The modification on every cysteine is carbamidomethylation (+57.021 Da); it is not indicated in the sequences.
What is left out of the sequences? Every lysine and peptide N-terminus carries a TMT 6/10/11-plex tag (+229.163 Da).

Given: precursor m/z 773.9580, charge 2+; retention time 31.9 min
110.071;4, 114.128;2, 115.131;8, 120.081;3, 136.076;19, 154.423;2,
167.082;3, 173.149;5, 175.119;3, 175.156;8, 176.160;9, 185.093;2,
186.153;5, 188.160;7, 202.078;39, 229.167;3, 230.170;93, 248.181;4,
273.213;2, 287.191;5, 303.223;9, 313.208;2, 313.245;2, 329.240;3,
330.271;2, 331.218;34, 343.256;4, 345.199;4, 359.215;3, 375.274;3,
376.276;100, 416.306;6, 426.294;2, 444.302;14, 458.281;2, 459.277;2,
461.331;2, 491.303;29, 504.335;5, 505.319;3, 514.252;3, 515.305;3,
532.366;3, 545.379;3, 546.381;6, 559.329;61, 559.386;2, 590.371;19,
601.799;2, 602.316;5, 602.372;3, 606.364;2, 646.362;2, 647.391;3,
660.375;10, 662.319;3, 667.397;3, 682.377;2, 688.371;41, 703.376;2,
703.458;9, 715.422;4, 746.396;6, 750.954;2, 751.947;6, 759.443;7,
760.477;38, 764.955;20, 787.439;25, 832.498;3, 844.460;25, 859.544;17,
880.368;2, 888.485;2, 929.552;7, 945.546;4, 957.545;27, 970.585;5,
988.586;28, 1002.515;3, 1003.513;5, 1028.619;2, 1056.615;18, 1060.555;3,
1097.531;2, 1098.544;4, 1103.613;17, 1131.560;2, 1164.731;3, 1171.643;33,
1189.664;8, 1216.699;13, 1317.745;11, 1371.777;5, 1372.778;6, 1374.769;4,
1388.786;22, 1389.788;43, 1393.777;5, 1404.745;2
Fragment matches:
  376.276 y1
  230.170 whole tag
  559.329 b3
  688.371 b4
  760.477 y5
  331.218 b1
  1171.643 b9
  491.303 y2
  988.586 y7
  957.545 b7
  787.439 b5
  844.460 b6
  764.955 parent-H2O²⁺
  590.371 y3
  1056.615 b8
  1103.613 y8
  859.544 y6
  444.302 b2
  1216.699 y9
  660.375 a4
  703.458 y4
  303.223 a1
  759.443 a5
  929.552 a7
  416.306 a2
  970.585 y7-H2O
  426.294 b2-H2O
  1028.619 a8
Sequences that fit: {"TIDEVGLVDK": "99%"}
Modifications: only the fixed ones; Formula: C63[13C]8H121N13[15N]2O22; Precursor mass error: -0.3 ppm; Bonds covered: 9 of 9; Neutral mass: 1545.901 Da; Stretches of unproven order: none

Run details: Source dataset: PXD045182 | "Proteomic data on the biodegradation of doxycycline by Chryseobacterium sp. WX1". The sample originates from Chryseobacterium sp. P567. Conditions of this sample: strain: WX1; material: cells; time: 24 h; medium: doxycycline degradation medium. The proteins were cleaved with trypsin. Acquisition: HCD on Orbitrap Exploris 480.